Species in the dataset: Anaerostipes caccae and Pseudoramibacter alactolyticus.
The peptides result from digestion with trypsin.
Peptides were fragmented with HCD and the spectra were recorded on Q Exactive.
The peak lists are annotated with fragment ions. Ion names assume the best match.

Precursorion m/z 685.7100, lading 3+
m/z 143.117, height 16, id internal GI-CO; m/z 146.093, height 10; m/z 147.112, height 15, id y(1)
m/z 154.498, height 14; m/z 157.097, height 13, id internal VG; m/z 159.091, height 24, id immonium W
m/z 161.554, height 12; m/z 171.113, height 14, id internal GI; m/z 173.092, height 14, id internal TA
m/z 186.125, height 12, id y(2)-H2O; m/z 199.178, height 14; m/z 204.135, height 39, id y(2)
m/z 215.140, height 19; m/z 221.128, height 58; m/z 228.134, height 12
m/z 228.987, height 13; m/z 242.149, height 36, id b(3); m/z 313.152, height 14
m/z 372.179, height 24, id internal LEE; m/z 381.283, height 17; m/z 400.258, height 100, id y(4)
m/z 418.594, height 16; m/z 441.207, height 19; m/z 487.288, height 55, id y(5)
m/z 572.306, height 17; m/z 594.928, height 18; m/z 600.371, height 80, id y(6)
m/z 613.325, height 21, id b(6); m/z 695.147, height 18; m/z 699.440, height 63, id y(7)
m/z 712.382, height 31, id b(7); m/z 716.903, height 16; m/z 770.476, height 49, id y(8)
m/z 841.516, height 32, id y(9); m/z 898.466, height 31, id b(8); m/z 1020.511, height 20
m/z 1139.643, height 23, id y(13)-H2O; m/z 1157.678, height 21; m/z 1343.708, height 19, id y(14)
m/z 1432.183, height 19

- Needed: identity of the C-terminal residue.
  Lysine (K)

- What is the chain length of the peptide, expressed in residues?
  21 residues long.

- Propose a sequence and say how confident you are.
  AGILEEVWGTGTAAVISPVGK
Certainty: confident, 99%

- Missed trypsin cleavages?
  Missed cleavages: none.

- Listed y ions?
  y1, y2, y4, y5, y6, y7, y8, y9 and y14.